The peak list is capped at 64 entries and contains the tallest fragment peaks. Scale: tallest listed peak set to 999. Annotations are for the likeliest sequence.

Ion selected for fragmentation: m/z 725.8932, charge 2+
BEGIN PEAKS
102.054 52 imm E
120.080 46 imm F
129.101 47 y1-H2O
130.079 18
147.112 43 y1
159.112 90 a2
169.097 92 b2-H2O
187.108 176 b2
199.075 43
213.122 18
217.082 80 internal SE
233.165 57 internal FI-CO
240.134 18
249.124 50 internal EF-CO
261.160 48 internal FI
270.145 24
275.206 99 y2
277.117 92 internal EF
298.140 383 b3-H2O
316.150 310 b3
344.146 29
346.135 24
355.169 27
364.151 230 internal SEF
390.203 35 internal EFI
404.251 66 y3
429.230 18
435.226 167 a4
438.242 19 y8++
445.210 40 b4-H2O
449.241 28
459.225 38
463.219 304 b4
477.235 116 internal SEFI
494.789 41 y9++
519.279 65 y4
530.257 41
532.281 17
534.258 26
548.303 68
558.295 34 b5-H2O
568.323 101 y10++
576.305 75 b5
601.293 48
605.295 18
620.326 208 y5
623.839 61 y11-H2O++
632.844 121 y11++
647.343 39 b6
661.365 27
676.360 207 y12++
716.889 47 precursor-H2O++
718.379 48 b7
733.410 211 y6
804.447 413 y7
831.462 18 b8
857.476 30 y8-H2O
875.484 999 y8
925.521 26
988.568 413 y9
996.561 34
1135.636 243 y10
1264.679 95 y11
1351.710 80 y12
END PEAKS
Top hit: VSEFIAAITDEKK
P(correct): 0.99
Elemental formula: C65H107N15O22
Theoretical neutral mass: 1449.7715 Da
Share of listed intensity explained: 91%
Cleavages seen: 12 of 12
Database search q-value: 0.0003

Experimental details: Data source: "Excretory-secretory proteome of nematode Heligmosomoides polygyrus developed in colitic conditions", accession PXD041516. Derived from Heligmosomoides polygyrus bakeri. The study compares the excretory-secretory proteins of Heligmosomoides polygyrus bakeri fourth-stage larvae, males and females, that developed in mice with dextran sulphate sodium-induced colitis or in untreated control mice. Larvae were collected six days after infection, cultured by sex, and their secreted proteins identified by LC-MS/MS. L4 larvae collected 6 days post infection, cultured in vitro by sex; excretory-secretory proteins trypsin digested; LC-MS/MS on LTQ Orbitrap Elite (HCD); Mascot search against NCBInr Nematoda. Experimental condition: material: excretory-secretory products; time: L4 stage (6 days post infection). For digestion, trypsin was used. Instrument = LTQ Orbitrap Elite.